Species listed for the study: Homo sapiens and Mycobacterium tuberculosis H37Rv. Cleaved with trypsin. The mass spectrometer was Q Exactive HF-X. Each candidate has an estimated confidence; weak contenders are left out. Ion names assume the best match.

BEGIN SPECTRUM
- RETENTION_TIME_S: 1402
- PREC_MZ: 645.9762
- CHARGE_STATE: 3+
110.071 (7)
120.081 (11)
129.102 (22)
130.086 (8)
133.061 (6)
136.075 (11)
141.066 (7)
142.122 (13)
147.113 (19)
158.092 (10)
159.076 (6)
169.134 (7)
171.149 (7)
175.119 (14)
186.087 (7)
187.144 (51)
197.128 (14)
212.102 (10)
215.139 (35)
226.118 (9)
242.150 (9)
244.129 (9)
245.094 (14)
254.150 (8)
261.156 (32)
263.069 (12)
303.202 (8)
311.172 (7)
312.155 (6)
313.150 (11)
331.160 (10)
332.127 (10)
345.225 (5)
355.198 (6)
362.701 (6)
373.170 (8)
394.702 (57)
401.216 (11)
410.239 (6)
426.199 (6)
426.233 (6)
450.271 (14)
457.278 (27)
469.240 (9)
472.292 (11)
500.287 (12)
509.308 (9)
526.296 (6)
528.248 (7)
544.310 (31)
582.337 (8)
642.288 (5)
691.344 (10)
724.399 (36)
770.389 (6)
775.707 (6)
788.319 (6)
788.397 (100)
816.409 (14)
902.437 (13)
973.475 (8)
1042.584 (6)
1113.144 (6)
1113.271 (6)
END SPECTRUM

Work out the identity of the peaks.
147.11 = y1 +K, 261.16 = y2 +N, 457.28 = y4 +PV, 544.31 = y5 +S, 691.34 = y6 +M[Oxidation], 788.40 = y7 +P, 394.70 = y7++, 902.44 = y8 +N, 973.48 = y9 +A, 215.14 = b2 +IT, 816.41 = b9, 129.10 = y1-H2O, 130.09 = y1-NH3, 244.13 = y2-NH3, 526.30 = y5-H2O, 724.40 = y7-CH4SO, 770.39 = y7-H2O, 362.70 = y7-CH4SO++, 197.13 = b2-H2O, 254.15 = b3-H2O, 355.20 = b4-H2O, 426.23 = b5-H2O, 187.14 = a2, 141.07 = internal-TG-H2O, 158.09 = internal-AN-CO, 159.08 = internal-TG, 186.09 = internal-AN, 212.10 = internal-NP, 245.09 = internal-PM[Oxidation], 263.07 = internal-DM[Oxidation], 311.17 = internal-PVN, 331.16 = internal-TGTA, 332.13 = internal-PM[Oxidation]S, 373.17 = internal-TGVD, 528.25 = internal-PM[Oxidation]SPV, 642.29 = internal-PM[Oxidation]SPVN

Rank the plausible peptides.
* ITGTATGVDM[Oxidation]ANPM[Oxidation]SPVNK | secure, 99%